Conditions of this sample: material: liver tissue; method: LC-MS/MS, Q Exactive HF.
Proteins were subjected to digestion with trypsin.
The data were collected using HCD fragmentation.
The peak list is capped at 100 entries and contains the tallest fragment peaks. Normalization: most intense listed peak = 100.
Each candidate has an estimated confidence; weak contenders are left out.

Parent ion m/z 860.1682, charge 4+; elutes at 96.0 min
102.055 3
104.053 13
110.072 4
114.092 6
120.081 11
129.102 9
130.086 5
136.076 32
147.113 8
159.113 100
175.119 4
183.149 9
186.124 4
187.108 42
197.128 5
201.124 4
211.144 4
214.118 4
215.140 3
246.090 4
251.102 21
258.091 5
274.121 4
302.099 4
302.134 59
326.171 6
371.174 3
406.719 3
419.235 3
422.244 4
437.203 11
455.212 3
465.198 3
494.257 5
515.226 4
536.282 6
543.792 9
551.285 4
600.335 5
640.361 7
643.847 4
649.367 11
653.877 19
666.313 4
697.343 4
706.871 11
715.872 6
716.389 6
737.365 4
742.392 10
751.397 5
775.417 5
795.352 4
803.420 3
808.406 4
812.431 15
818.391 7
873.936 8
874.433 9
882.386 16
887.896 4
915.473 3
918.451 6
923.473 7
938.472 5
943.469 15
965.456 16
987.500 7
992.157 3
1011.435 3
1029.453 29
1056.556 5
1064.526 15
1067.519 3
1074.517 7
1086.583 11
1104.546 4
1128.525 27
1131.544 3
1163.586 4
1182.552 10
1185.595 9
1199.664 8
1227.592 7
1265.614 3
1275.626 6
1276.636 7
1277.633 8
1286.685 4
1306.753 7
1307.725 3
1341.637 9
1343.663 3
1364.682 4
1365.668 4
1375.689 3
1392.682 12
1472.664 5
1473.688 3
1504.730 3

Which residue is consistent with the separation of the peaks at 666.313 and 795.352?
The gap is 129.039, which matches glutamate (E), residue mass 129.043.

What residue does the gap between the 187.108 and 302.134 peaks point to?
They sit 115.026 apart, and that matches aspartate (D) (residue mass 115.027).

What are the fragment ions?
147.11 is y1 | 422.24 is y3 | 551.29 is y4 | 666.31 is y5 | 795.35 is y6 | 882.39 is y7 | 1029.45 is y8 | 515.23 is y8++ | 1128.53 is y9 | 1227.59 is y10 | 1341.64 is y11 | 1472.66 is y12 | 887.90 is y16++ | 187.11 is b2 | 302.13 is b3 | 465.20 is b4 | 1104.55 is b9 | 129.10 is y1-H2O | 130.09 is y1-NH3 | 818.39 is y7-CH4SO | 965.46 is y8-CH4SO | 1011.44 is y8-H2O | 1064.53 is y9-CH4SO | 1163.59 is y10-CH4SO | 1277.63 is y11-CH4SO | 159.11 is a2 | 437.20 is a4 | 186.12 is int(NV-CO) | 201.12 is int(LS) | 214.12 is int(NV) | 246.09 is int(MN) | 251.10 is int(SY) | 258.09 is int(PC(+57.02)) | 274.12 is int(C(+57.02)L) | 371.17 is int(PC(+57.02)L) | 640.36 is int(PC(+57.02)LLR) | 102.06 is E immonium | 104.05 is M immonium | 120.08 is F immonium | 136.08 is Y immonium

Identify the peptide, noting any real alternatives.
SVDYPC(+57.02)LLRPSYVLSGSAMNVVFSEDEM(+15.99)KK [99%]

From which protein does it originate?
Carbamoyl-phosphate synthase [ammonia], mitochondrial (CPS1, P31327), residues 1121 to 1150.

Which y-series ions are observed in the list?
y1, y3, y4, y5, y6, y7, y8, y9, y10, y11, y12 and y16.

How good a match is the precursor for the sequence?
The computed m/z is 860.1661; the error is therefore +2.4 ppm.